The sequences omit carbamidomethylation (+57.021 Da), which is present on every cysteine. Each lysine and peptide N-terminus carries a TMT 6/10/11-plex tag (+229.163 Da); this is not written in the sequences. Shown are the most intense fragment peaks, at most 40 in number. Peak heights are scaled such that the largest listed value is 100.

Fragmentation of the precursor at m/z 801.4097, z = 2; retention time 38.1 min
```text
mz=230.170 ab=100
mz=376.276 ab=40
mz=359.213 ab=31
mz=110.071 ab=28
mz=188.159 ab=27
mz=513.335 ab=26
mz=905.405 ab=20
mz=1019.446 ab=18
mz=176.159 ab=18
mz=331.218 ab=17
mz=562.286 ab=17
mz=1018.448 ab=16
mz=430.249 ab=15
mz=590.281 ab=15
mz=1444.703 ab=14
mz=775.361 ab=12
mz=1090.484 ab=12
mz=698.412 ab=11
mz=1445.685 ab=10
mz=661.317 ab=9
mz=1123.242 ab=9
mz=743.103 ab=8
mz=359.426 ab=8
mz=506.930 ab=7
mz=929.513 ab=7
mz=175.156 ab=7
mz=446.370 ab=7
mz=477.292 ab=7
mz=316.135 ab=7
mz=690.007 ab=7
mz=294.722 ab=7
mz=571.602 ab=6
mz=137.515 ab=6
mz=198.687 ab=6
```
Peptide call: EACANENAHK
Confidence: 99%
Modified residues: only the fixed ones
Chemical formula: C60[13C]8H110N18[15N]2O22S
Matched intensity: 64%
Backbone bonds with an ion: 9 of 9
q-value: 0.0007
Protein: RNA-binding protein FXR1 (FXR1, P51114)
Location: 139-148
Stretches of unproven order: none
Peak annotations: 110.071 immonium H; 230.170 intact tag; 331.218 a_1; 359.213 b_1; 376.276 y_1; 430.249 b_2; 513.335 y_2; 562.286 a_3; 590.281 b_3; 661.317 b_4; 698.412 y_4; 775.361 b_5; 1018.448 b_7; 1019.446 b_7 iso1

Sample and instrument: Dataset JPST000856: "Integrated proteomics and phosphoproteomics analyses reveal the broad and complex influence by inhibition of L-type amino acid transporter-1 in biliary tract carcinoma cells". Sample organism: Homo sapiens. Experimental condition: strain: KKU-213; material: biliary tract cancer cells; extract: whole proteome. The digest was prepared with trypsin. The peptides were measured on Q Exactive.